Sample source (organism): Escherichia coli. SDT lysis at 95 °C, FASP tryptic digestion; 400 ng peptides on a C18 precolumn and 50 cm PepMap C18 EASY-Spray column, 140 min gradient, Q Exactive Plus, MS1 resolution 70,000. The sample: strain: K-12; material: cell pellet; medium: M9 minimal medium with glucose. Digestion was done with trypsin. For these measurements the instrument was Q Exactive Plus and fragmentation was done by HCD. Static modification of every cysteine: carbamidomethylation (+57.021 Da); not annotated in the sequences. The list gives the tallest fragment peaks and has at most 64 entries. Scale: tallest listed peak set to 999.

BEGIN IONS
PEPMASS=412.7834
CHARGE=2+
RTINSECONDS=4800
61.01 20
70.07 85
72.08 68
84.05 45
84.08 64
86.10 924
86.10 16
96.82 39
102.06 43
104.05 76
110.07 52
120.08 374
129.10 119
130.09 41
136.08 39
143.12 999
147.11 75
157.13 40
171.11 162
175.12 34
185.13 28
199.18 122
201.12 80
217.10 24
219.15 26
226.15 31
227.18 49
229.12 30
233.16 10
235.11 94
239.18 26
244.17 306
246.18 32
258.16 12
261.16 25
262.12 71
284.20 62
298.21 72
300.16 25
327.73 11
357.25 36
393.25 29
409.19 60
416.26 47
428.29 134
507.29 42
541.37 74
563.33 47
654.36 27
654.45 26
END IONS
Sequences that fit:
1. GLLIALPK - secure, 99%
PTMs: none; Elemental formula: C40H73N9O9; Monoisotopic mass: 823.5531 Da; Protein: Translocation and assembly module subunit TamB (tamB, P39321); Protein positions: 177-184; Taxon: Escherichia coli
Annotated peaks:
147.11	y1
244.17	y2
357.25	y3
428.29	y4
541.37	y5
654.45	y6
327.73	y6^2+
171.11	b2
284.20	b3
129.10	y1-H2O
130.09	y1-NH3
226.15	y2-H2O
143.12	a2
157.13	internal IA-CO
185.13	internal IA
199.18	internal LL-CO
227.18	internal LL
298.21	internal LIA
70.07	P immonium
84.08	K-NH3 immonium
86.10	L/I immonium